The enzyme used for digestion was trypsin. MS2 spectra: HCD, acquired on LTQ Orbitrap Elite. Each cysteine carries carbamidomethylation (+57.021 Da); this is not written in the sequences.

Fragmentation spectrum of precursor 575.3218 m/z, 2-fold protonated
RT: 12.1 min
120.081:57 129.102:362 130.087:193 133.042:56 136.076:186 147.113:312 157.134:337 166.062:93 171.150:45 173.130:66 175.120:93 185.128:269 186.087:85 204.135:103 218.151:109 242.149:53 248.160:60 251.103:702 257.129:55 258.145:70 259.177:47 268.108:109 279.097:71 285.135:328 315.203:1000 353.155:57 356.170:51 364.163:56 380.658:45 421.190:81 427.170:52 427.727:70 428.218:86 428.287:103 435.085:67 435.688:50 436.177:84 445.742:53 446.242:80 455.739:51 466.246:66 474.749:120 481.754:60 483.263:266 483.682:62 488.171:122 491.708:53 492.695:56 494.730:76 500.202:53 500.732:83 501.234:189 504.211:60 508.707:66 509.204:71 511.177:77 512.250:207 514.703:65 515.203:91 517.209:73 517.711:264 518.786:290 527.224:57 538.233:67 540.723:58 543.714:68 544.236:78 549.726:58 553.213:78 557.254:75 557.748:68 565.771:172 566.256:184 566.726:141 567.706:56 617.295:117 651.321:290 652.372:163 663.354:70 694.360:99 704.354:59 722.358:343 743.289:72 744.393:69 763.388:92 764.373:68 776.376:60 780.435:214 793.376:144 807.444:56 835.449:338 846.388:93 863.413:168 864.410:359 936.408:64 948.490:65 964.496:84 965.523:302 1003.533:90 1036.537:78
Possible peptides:
* LAGQQSHIPAK [0.99]
Modified residues: none; Theoretical neutral mass: 1148.6302 Da; Share of listed intensity explained: 42%; Bonds covered: 9 of 10; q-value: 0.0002; Measured neutral mass: 1148.629 Da
Annotated peaks:
147.113 → y1
218.151 → y2
315.203 → y3
428.287 → y4
652.372 → y6
780.435 → y7
965.523 → y9
483.263 → y9 2+
1036.537 → y10
518.786 → y10 2+
185.128 → b2
242.149 → b3
722.358 → b7
835.449 → b8
1003.533 → b10
129.102 → y1-H2O
130.087 → y1-NH3
445.742 → y8-H2O 2+
446.242 → y8-NH3 2+
948.490 → y9-NH3
474.749 → y9-NH3 2+
704.354 → b7-H2O
157.134 → a2
694.360 → a7
807.444 → a8
353.155 → internal QSH